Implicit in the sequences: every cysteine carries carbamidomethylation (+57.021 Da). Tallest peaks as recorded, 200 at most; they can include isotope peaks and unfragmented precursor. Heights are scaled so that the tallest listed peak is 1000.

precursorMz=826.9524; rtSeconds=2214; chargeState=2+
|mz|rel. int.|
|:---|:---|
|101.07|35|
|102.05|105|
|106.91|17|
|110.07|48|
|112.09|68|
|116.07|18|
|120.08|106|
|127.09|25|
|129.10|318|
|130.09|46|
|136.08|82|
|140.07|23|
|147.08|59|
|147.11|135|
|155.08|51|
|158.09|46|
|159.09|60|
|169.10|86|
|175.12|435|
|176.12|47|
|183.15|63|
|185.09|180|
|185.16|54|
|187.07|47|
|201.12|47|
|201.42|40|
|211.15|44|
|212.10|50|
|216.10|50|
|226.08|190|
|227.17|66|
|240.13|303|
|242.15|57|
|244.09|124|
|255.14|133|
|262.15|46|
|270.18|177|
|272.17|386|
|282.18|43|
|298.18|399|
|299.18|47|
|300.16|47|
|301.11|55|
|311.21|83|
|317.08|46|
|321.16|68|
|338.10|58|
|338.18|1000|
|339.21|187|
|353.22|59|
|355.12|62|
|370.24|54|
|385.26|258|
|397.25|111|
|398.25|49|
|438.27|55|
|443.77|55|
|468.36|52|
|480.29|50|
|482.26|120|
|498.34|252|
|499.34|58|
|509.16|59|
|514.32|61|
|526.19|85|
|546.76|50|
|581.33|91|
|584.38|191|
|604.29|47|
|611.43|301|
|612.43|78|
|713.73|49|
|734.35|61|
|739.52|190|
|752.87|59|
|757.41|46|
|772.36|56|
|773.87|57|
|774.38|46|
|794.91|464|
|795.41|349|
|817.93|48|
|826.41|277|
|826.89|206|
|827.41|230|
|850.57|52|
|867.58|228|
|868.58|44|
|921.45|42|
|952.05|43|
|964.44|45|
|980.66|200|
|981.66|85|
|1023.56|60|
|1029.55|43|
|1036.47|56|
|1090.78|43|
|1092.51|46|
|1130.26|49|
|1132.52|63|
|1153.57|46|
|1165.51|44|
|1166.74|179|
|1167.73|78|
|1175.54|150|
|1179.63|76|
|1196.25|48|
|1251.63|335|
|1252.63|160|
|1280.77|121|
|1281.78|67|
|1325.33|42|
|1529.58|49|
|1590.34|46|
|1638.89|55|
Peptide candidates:
1. ENENGELQKIILPR 0.99
Molecular formula: C71H121N21O24; Monoisotopic mass: 1651.8893 Da; Mass error: +0.6 ppm; Share of listed intensity explained: 35%; Bond coverage: 11 of 13; Residues the ladder does not order: E1-N2, G5-E6
Assignments:
| m/z | ion |
|---|---|
| 101.07 | imm(Q) |
| 102.05 | a1 |
| 112.09 | imm(R-NH3) |
| 158.09 | y1-NH3 |
| 175.12 | y1 |
| 176.12 | y1 M+1 |
| 216.10 | a2 |
| 226.08 | b2-H2O |
| 244.09 | b2 |
| 255.14 | y2-NH3 |
| 272.17 | y2 |
| 300.16 | int. GEL |
| 301.11 | int. ENG |
| 355.12 | b3-H2O |
| 370.24 | int. LQK |
| 385.26 | y3 |
| 468.36 | int. KIIL |
| 498.34 | y4 |
| 526.19 | b5-H2O |
| 611.43 | y5 |
| 612.43 | y5 M+1 |
| 739.52 | y6 |
| 850.57 | y7-NH3 |
| 867.58 | y7 |
| 868.58 | y7 M+1 |
| 980.66 | y8 |
| 981.66 | y8 M+1 |
| 1166.74 | y10 |
| 1251.63 | b11-NH3 |
| 1252.63 | b11-NH3 M+1 |
| 1280.77 | y11 |
| 1281.78 | y11 M+1 |

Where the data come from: Sample conditions: run type: standard. The data were collected using HCD fragmentation. Material: synthetic peptides.